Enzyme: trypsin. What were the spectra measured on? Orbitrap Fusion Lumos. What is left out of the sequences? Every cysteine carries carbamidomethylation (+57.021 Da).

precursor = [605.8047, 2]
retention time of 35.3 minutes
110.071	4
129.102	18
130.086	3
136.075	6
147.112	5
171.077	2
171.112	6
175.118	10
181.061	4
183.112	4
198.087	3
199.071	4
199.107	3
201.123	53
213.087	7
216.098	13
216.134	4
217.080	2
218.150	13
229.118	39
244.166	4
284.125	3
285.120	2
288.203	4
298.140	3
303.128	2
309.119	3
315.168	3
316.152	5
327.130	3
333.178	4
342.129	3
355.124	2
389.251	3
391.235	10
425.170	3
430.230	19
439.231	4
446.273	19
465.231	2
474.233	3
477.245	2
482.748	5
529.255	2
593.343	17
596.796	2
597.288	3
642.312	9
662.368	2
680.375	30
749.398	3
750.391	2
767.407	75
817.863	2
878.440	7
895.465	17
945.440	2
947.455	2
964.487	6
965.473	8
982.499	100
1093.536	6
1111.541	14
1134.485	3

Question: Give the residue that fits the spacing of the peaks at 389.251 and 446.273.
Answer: The spacing of 57.022 matches glycine (G), whose residue mass is 57.021.

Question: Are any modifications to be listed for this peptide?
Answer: No modification to report.

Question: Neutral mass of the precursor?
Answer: Taking the proton mass 1.00728 off the m/z and then multiplying by 2 gives 1209.595 Da.

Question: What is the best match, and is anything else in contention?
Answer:
1. VESQSSFGTLR - 99%

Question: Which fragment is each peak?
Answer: 175.118 y1, 288.203 y2, 389.251 y3, 446.273 y4, 593.343 y5, 680.375 y6, 767.407 y7, 895.465 y8, 982.499 y9, 1111.541 y10, 229.118 b2, 316.152 b3, 662.368 y6-H2O, 749.398 y7-H2O, 878.440 y8-NH3, 439.231 y8-H2O^2, 964.487 y9-H2O, 965.473 y9-NH3, 482.748 y9-H2O^2, 1093.536 y10-H2O, 298.140 b3-H2O, 201.123 a2, 198.087 SQ-H2O internal, 216.098 SQ internal, 285.120 SQS-H2O internal, 303.128 SQS internal

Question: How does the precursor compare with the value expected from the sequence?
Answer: The error is -3.4 ppm, given a calculated m/z of 605.8068.

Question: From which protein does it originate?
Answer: Gasdermin-E (GSDME, O60443), residues 109 to 119.